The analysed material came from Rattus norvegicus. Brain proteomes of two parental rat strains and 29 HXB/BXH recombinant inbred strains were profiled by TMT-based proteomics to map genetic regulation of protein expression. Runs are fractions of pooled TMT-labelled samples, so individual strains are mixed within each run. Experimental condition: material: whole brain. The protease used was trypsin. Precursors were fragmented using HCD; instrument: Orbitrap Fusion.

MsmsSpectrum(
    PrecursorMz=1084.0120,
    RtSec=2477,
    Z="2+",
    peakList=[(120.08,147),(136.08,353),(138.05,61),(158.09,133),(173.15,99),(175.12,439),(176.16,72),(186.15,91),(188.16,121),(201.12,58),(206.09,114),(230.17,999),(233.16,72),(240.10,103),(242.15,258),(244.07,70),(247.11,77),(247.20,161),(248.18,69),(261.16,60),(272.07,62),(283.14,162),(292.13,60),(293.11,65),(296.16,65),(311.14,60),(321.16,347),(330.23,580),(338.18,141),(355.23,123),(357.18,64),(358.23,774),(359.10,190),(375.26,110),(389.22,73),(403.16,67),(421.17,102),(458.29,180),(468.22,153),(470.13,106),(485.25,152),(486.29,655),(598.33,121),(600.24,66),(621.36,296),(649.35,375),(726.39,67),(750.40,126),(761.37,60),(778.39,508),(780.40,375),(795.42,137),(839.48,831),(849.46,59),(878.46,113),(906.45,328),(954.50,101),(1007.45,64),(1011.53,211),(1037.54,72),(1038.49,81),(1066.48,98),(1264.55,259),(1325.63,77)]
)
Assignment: (+229.16)-QQYEQC(+57.02)M(+15.99)DLQLFYR
Certainty: secure
Close rivals: none
Explained intensity: 79%
Observed mass: 2166.009 Da
Ion assignments:
120.08,immonium F
136.08,immonium Y
158.09,y1-NH3+
175.12,y1+
230.17,intact tag
233.16,internal LF-CO
242.15,internal LQ
261.16,internal LF
283.14,internal FY-CO
292.13,internal QY
293.11,internal YE
311.14,internal FY
321.16,y2-NH3+
330.23,a1+
338.18,y2+
355.23,internal LQL
357.18,internal DLQ
358.23,b1+
389.22,internal QLF
403.16,internal QYE-H2O
421.17,internal QYE
458.29,a2+
468.22,y3-NH3+
485.25,y3+
486.29,b2+
598.33,y4+
621.36,a3+
649.35,b3+
726.39,y5+
750.40,a4+
761.37,b4-NH3+
778.39,b4+
839.48,y6+
878.46,a5+
906.45,b5+
954.50,y7+
1037.54,y8-CH4SO+
1038.49,a6+
1066.48,b6+
1264.55,b8-CH4SO+
1325.63,y10-CH4SO+